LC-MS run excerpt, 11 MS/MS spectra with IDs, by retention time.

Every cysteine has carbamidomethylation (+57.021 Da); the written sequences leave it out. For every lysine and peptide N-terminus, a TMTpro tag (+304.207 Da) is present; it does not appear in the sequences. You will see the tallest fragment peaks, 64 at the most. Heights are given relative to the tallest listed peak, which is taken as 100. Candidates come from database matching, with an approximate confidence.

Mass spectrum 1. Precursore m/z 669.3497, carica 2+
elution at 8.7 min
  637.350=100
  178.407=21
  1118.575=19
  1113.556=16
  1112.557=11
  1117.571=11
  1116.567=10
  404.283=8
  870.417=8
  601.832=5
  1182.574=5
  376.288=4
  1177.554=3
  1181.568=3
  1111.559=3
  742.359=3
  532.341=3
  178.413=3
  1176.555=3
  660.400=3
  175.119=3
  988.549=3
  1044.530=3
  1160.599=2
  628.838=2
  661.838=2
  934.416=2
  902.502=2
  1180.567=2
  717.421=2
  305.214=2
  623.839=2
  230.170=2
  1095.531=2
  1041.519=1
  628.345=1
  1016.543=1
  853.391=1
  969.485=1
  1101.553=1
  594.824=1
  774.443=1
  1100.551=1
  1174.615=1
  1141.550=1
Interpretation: VQGAGGQNM[+15.9949]R, good
Formula: C47[13C]7H93N17[15N]2O18S | Theoretical neutral mass: 1336.6842 Da | Observed mass: 1336.685 Da
Labelled peaks: 175.119 [y(1)], 305.214 [whole tag], 376.288 [a(1)], 404.283 [b(1)], 532.341 [b(2)], 637.350 [prec-CH4SO 2+], 660.400 [b(4)], 717.421 [b(5)], 742.359 [y(8)-CH4SO], 774.443 [b(6)], 870.417 [y(9)-CH4SO], 902.502 [b(7)], 934.416 [y(9)], 988.549 [a(8)], 1016.543 [b(8)]

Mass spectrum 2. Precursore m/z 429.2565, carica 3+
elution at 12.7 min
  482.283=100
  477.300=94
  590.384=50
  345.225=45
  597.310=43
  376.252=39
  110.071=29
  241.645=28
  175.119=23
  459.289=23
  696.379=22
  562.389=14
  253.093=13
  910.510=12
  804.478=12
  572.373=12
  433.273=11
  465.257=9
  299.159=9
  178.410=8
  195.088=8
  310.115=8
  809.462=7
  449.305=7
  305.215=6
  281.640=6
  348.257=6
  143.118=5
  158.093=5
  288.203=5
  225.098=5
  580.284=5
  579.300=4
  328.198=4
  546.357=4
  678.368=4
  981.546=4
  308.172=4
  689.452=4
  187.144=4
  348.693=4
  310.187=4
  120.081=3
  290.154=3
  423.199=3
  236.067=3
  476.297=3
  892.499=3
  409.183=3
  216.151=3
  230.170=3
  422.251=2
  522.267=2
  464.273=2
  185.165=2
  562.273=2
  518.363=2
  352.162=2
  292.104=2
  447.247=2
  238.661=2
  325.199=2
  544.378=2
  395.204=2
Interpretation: ATLVDHGIR, firm
Formula: C50[13C]7H97N15[15N]2O16 | Theoretical neutral mass: 1284.7475 Da | Observed mass: 1284.748 Da
Labelled peaks: 110.071 [immonium H], 158.093 [y(1)-NH3], 175.119 [y(1)], 195.088 [internal-HG], 225.098 [internal-DH-CO], 241.645 [y(4) 2+], 253.093 [internal-DH], 288.203 [y(2)], 290.154 [y(5)-H2O 2+], 299.159 [y(5) 2+], 305.215 [whole tag], 308.172 [internal-HGI], 310.115 [internal-DHG], 328.198 [y(3)-NH3], 345.225 [y(3)], 348.257 [a(1)], 348.693 [y(6) 2+], 352.162 [internal-VDH], 376.252 [b(1)], 409.183 [internal-VDHG], 423.199 [internal-DHGI], 447.247 [y(8)-NH3 2+], 449.305 [a(2)], 459.289 [b(2)-H2O], 464.273 [y(4)-H2O], 465.257 [y(4)-NH3], 477.300 [b(2)], 482.283 [y(4)], 562.389 [a(3)], 572.373 [b(3)-H2O], 579.300 [y(5)-H2O], 580.284 [y(5)-NH3], 590.384 [b(3)], 597.310 [y(5)], 678.368 [y(6)-H2O], 689.452 [b(4)], 696.379 [y(6)], 804.478 [b(5)], 809.462 [y(7)], 892.499 [y(8)-H2O], 910.510 [y(8)]

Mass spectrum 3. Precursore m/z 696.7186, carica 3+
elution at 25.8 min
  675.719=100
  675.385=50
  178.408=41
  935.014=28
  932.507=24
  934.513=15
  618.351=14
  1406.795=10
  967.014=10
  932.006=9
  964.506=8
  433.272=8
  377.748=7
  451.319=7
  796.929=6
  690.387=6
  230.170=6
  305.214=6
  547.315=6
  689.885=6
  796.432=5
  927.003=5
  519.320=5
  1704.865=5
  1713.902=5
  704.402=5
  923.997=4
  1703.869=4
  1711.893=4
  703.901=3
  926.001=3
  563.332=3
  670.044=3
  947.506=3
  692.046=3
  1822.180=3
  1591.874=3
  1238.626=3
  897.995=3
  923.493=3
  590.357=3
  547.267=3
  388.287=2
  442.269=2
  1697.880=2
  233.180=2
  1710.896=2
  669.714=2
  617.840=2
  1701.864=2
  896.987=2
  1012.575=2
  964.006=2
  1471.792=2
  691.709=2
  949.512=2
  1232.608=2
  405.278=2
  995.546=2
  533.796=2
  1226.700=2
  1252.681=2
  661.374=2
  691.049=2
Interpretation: QNAPM[+15.9949]TLEEFRK, good
Formula: C79[13C]14H152N20[15N]4O27S | Theoretical neutral mass: 2087.1331 Da | Observed mass: 2087.134 Da
Labelled peaks: 305.214 [whole tag], 377.748 [y(3) 2+], 405.278 [a(1)], 433.272 [b(1)], 442.269 [y(4) 2+], 451.319 [y(1)], 519.320 [a(2)], 547.315 [b(2)], 563.332 [y(6) 2+], 590.357 [a(3)], 618.351 [b(3)], 675.385 [prec-CH4SO 3+], 675.719 [prec-CH4SO 3+ iso1], 691.049 [prec-NH3 3+], 995.546 [y(5)-NH3], 1012.575 [y(5)], 1226.700 [y(7)], 1406.795 [y(9)-CH4SO], 1591.874 [y(11)-CH4SO]

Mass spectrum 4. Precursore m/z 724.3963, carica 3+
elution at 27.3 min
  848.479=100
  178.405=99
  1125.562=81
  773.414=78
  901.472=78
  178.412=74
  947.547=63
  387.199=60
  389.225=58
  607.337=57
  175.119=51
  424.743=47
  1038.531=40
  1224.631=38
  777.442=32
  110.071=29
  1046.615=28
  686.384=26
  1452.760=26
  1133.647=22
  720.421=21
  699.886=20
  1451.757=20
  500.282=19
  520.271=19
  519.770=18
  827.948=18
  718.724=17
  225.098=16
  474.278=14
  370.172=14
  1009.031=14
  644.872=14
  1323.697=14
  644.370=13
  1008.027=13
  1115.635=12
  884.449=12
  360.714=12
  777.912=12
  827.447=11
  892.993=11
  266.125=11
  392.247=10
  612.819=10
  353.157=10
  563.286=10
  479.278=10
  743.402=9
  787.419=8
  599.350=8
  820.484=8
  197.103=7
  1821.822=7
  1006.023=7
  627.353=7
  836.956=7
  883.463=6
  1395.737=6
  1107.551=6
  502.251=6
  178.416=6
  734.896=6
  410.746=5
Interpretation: SSQIGAVVSHQSSVIPDR, firm
Formula: C86[13C]7H156N26[15N]2O31 | Theoretical neutral mass: 2170.1667 Da | Observed mass: 2170.167 Da
Labelled peaks: 110.071 [immonium H], 175.119 [y(1)], 197.103 [internal-SH-CO], 225.098 [internal-SH], 266.125 [internal-HQ], 353.157 [internal-SHQ], 370.172 [y(3)-NH3], 387.199 [y(3)], 392.247 [b(1)], 479.278 [b(2)], 500.282 [y(4)], 519.770 [y(9) 2+], 520.271 [y(9) 2+ iso1], 563.286 [y(10) 2+], 599.350 [y(5)], 607.337 [b(3)], 612.819 [y(11) 2+], 686.384 [y(6)], 699.886 [b(11) 2+], 718.724 [prec-NH3 3+], 720.421 [b(4)], 743.402 [b(12) 2+], 773.414 [y(7)], 777.442 [b(5)], 777.912 [b(13)-H2O 2+], 820.484 [a(6)], 827.447 [b(14)-H2O 2+], 827.948 [b(14)-H2O 2+ iso1], 848.479 [b(6)], 883.463 [y(8)-H2O], 884.449 [y(8)-NH3], 892.993 [b(15) 2+], 901.472 [y(8)], 947.547 [b(7)], 1038.531 [y(9)], 1046.615 [b(8)], 1107.551 [y(10)-H2O], 1115.635 [b(9)-H2O], 1125.562 [y(10)], 1133.647 [b(9)], 1224.631 [y(11)], 1323.697 [y(12)], 1451.757 [y(14)], 1452.760 [y(14) iso1]

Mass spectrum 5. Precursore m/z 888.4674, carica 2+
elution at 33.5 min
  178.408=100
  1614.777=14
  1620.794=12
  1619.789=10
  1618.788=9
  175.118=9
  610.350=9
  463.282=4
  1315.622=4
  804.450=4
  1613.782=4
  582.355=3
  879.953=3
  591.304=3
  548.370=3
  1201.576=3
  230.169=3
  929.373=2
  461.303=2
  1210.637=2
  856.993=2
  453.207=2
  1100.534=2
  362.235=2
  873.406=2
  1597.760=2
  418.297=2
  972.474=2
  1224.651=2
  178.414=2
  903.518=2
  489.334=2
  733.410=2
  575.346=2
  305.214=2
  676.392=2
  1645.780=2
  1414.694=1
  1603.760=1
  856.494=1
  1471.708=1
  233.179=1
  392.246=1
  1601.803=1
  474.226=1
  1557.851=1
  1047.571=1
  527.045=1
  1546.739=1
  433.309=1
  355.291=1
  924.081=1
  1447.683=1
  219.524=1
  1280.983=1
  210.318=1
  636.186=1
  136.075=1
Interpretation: GVNTGAVGSYIYDR, firm
Formula: C72[13C]7H123N19[15N]2O25 | Theoretical neutral mass: 1774.9175 Da | Observed mass: 1774.920 Da
Labelled peaks: 136.075 [immonium Y], 175.118 [y(1)], 305.214 [whole tag], 362.235 [b(1)], 433.309 [a(2)], 453.207 [y(3)], 461.303 [b(2)], 575.346 [b(3)], 676.392 [b(4)], 733.410 [b(5)], 804.450 [b(6)], 873.406 [y(7)], 879.953 [prec-NH3 2+], 903.518 [b(7)], 972.474 [y(8)], 1047.571 [b(9)], 1100.534 [y(10)], 1201.576 [y(11)], 1210.637 [b(10)], 1315.622 [y(12)], 1414.694 [y(13)], 1601.803 [b(13)]

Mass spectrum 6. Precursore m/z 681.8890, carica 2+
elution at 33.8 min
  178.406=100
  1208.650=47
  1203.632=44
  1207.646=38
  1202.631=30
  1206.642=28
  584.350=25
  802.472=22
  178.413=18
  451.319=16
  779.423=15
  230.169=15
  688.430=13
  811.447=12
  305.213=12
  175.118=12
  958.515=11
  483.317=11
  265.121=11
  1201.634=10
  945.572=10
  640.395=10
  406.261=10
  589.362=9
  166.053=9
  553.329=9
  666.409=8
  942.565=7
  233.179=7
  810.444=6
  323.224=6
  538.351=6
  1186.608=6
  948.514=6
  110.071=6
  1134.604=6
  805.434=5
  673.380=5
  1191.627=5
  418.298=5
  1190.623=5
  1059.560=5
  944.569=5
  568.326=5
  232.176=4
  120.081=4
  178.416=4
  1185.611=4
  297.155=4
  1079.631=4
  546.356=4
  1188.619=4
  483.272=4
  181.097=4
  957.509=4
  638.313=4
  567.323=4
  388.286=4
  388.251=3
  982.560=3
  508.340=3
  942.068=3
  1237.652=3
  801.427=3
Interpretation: TFPEPAQLR, good
Formula: C56[13C]7H100N14[15N]2O17 | Theoretical neutral mass: 1361.7628 Da | Observed mass: 1361.763 Da
Labelled peaks: 120.081 [immonium F], 175.118 [y(1)], 305.213 [whole tag], 406.261 [b(1)], 553.329 [b(2)], 567.323 [y(5)-NH3], 584.350 [y(5)], 673.380 [prec-NH3 2+], 779.423 [b(4)], 810.444 [y(7)], 957.509 [y(8)]

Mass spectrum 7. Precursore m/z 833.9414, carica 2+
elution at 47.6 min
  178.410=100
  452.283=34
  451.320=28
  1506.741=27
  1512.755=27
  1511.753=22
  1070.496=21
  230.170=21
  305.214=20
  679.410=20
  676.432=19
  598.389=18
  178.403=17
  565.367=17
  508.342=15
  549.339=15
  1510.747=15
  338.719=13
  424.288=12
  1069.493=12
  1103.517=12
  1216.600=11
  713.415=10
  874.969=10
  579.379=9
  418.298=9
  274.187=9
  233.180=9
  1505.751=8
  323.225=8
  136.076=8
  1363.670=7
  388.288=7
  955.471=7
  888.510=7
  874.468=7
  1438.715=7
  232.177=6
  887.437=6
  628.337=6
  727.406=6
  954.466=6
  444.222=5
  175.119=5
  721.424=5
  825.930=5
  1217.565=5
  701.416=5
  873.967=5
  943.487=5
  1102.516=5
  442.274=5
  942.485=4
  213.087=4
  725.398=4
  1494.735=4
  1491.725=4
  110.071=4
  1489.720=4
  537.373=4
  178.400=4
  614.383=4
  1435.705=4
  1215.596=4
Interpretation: FICNDDFK, firm
Formula: C63[13C]14H117N13[15N]4O21S | Theoretical neutral mass: 1665.8682 Da | Observed mass: 1665.868 Da
Labelled peaks: 305.214 [whole tag], 424.288 [a(1)], 451.320 [y(1)], 452.283 [b(1)], 537.373 [a(2)], 565.367 [b(2)], 598.389 [y(2)], 713.415 [y(3)], 725.398 [b(3)], 942.485 [y(5)], 943.487 [y(5) iso1], 954.466 [b(5)], 955.471 [b(5) iso1], 1069.493 [b(6)], 1102.516 [y(6)], 1215.596 [y(7)]

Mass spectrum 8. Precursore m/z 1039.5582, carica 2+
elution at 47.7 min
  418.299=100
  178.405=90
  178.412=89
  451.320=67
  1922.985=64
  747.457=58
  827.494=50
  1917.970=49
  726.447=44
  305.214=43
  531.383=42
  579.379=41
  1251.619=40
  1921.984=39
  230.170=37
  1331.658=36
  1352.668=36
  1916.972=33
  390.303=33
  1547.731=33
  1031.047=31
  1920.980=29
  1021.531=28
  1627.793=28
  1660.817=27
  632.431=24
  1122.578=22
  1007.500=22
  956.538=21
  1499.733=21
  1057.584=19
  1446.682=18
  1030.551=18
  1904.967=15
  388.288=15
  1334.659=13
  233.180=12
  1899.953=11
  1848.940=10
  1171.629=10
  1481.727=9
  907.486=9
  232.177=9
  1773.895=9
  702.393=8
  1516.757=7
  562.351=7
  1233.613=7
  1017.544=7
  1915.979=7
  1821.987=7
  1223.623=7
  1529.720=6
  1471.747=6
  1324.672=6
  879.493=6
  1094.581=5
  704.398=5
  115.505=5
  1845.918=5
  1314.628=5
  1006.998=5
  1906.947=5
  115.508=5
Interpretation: LLTDCNTETFQK, firm
Formula: C78[13C]14H150N18[15N]4O29S | Theoretical neutral mass: 2077.1011 Da | Observed mass: 2077.102 Da
Labelled peaks: 305.214 [whole tag], 390.303 [a(1)], 418.299 [b(1)], 451.320 [y(1)], 531.383 [b(2)], 562.351 [y(2)-NH3], 579.379 [y(2)], 632.431 [b(3)], 726.447 [y(3)], 747.457 [b(4)], 827.494 [y(4)], 879.493 [a(5)], 907.486 [b(5)], 956.538 [y(5)], 1021.531 [b(6)], 1030.551 [prec-H2O 2+], 1031.047 [prec-NH3 2+], 1057.584 [y(6)], 1094.581 [a(7)], 1122.578 [b(7)], 1171.629 [y(7)], 1223.623 [a(8)], 1233.613 [b(8)-H2O], 1251.619 [b(8)], 1314.628 [y(8)-NH3], 1324.672 [a(9)], 1331.658 [y(8)], 1334.659 [b(9)-H2O], 1352.668 [b(9)], 1446.682 [y(9)], 1471.747 [a(10)], 1481.727 [b(10)-H2O], 1499.733 [b(10)], 1529.720 [y(10)-H2O], 1547.731 [y(10)], 1627.793 [b(11)], 1660.817 [y(11)]

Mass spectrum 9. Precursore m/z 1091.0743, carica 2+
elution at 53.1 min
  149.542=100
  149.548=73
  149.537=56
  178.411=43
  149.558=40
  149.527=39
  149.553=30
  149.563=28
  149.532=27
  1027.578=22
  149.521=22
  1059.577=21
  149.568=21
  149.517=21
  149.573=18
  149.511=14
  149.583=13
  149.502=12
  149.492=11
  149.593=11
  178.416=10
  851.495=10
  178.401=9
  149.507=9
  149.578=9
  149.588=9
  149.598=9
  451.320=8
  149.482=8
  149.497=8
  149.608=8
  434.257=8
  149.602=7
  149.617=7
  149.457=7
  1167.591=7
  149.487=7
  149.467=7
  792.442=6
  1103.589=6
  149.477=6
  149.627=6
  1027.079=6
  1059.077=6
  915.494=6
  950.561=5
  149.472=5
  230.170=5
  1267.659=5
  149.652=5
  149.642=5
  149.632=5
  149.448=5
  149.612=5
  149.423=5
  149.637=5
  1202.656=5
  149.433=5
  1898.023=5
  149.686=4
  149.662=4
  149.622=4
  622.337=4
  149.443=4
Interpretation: ETSGLM[+15.9949]LDVGPYM[+15.9949]K, good
Formula: C83[13C]14H159N17[15N]4O30S2 | Theoretical neutral mass: 2180.1354 Da | Observed mass: 2180.134 Da
Labelled peaks: 434.257 [b(1)], 451.320 [y(1)], 622.337 [b(3)], 792.442 [b(5)], 851.495 [y(5)-CH4SO], 915.494 [y(5)], 950.561 [y(6)-CH4SO], 1059.077 [prec-CH4SO 2+], 1103.589 [b(8)-CH4SO], 1167.591 [b(8)], 1202.656 [b(9)-CH4SO]

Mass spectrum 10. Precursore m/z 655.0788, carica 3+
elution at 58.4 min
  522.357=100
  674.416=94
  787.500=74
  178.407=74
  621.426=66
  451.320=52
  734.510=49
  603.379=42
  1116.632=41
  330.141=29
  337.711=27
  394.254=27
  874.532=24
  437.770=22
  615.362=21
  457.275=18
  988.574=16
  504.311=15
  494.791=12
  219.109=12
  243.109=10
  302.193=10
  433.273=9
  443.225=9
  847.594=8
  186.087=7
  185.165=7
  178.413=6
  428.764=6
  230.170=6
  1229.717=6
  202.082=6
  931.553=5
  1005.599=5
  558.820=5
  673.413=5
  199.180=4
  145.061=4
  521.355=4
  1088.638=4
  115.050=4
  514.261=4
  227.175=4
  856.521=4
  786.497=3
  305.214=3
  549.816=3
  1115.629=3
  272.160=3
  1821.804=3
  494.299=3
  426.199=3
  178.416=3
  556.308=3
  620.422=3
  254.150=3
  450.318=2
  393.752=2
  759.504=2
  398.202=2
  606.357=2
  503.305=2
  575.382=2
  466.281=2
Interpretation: QAVAISGGQILVAK, firm
Formula: C76[13C]14H157N19[15N]4O24 | Theoretical neutral mass: 1962.2123 Da | Observed mass: 1962.215 Da
Labelled peaks: 115.050 [internal-GG], 145.061 [internal-SG], 186.087 [internal-GQ], 199.180 [internal-IL-CO], 202.082 [internal-SGG], 227.175 [internal-IL], 243.109 [internal-GGQ], 254.150 [internal-AIS-H2O], 272.160 [internal-AIS], 305.214 [whole tag], 330.141 [internal-SGGQ], 433.273 [b(1)], 451.320 [y(1)], 504.311 [b(2)], 522.357 [y(2)], 575.382 [a(3)], 603.379 [b(3)], 621.426 [y(3)], 674.416 [b(4)], 734.510 [y(4)], 759.504 [a(5)], 787.500 [b(5)], 847.594 [y(5)], 856.521 [b(6)-H2O], 874.532 [b(6)], 931.553 [b(7)], 988.574 [b(8)], 1088.638 [a(9)], 1116.632 [b(9)], 1229.717 [b(10)]

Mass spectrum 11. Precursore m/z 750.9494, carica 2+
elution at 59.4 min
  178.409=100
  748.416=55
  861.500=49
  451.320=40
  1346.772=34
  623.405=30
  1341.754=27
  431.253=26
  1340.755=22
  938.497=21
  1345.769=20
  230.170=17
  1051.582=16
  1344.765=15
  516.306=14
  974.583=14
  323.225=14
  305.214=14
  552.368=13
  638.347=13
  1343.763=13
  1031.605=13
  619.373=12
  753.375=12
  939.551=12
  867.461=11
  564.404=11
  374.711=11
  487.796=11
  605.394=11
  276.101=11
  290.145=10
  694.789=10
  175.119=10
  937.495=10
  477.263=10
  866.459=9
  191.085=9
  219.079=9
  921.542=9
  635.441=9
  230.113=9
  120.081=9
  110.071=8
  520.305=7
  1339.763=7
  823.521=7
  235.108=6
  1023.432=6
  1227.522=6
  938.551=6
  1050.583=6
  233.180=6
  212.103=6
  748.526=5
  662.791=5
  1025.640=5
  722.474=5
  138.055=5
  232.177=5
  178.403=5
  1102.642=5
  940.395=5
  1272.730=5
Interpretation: GDFELALK, good
Formula: C57[13C]14H115N11[15N]4O19 | Theoretical neutral mass: 1499.8845 Da | Observed mass: 1499.884 Da
Labelled peaks: 120.081 [immonium F], 305.214 [whole tag], 451.320 [y(1)], 477.263 [b(2)], 564.404 [y(2)], 635.441 [y(3)], 748.526 [y(4)], 753.375 [b(4)], 866.459 [b(5)], 937.495 [b(6)], 1050.583 [b(7)]

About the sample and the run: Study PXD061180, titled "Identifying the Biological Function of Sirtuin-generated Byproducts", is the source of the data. The specimen is from Homo sapiens. Sample details: strain: HCT116; material: cell lysate; extract: soluble fraction after 48-58 °C heat gradient; multiplexed treatments: water control, O-acetyl-ADP-ribose, ADP-ribose, nicotinamide, NAD, AMP (1 mM each). The proteins underwent trypsin digestion. Spectra from Orbitrap Fusion Lumos, fragmentation method HCD.